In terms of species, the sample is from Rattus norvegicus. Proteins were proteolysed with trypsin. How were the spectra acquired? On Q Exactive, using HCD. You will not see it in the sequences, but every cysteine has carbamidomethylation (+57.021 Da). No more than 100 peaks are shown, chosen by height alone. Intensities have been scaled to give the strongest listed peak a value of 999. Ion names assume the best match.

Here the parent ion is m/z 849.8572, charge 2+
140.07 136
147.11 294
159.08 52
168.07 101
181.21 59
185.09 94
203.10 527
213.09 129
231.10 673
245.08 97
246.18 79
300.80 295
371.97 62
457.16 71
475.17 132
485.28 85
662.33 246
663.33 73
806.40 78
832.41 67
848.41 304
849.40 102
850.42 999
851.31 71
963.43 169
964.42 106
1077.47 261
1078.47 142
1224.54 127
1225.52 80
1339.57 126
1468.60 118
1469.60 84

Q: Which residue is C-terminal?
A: That is lysine (K).

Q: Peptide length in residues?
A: Length: 13 residues.

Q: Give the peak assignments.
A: 147.11 [y1], 203.10 [a2], 213.09 [b2-H2O], 231.10 [b2], 245.08 [internal ED], 246.18 [y2], 457.16 [b4-H2O], 475.17 [b4], 485.28 [y4-NH3], 662.33 [y5], 663.33 [y5 iso1], 963.43 [y7], 1077.47 [y8], 1078.47 [y8 iso1], 1224.54 [y9], 1339.57 [y10], 1468.60 [y11], 1469.60 [y11 iso1]

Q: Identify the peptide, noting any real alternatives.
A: TEEDFNDWCQQVK
ID confidence: 0.99